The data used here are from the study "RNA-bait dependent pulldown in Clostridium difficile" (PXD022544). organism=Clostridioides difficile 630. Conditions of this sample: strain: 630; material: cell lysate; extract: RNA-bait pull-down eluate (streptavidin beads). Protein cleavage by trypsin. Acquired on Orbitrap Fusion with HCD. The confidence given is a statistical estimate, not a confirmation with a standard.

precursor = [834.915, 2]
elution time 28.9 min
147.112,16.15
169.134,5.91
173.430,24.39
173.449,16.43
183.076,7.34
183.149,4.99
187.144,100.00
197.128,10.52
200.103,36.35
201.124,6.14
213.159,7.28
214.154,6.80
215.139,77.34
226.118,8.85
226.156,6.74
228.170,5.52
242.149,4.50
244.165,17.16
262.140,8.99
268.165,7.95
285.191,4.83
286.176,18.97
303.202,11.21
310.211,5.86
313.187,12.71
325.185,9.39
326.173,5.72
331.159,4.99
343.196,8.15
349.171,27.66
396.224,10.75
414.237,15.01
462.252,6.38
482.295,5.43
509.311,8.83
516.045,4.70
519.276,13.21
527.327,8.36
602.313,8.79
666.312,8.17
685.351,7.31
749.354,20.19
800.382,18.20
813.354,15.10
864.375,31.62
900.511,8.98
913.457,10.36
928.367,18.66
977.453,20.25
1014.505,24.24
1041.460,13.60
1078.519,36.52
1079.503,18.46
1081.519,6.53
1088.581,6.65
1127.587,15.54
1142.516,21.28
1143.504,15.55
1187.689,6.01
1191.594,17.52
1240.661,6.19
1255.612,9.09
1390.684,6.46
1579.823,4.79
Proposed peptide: TLAQLTIDM[Oxidation]M[Oxidation]GISDK 99%
Formula: C69H121N17O26S2 | Monoisotopic mass: 1667.8110 Da | Matched intensity: 61% | Bond coverage: 13 of 14 | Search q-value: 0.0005 | Neutral mass: 1667.815 Da
Peak assignments: 147.112 -> y1, 187.144 -> a2, 197.128 -> b2-H2O, 200.103 -> internal AQ, 201.124 -> internal IS, 214.154 -> internal QL-CO, 215.139 -> b2, 242.149 -> internal QL, 262.140 -> y2, 268.165 -> b3-H2O, 286.176 -> b3, 313.187 -> internal LAQ, 325.185 -> internal QLT-H2O, 331.159 -> y3-H2O, 343.196 -> internal QLT, 349.171 -> y3, 396.224 -> b4-H2O, 414.237 -> b4, 462.252 -> y4, 509.311 -> b5-H2O, 519.276 -> y5, 602.313 -> y6-CH4SO, 666.312 -> y6, 749.354 -> y7-CH4SO, 813.354 -> y7, 864.375 -> y8-CH4SO, 928.367 -> y8, 1041.460 -> y9, 1142.516 -> y10, 1191.594 -> y11-CH4SO, 1390.684 -> y13-CH4SO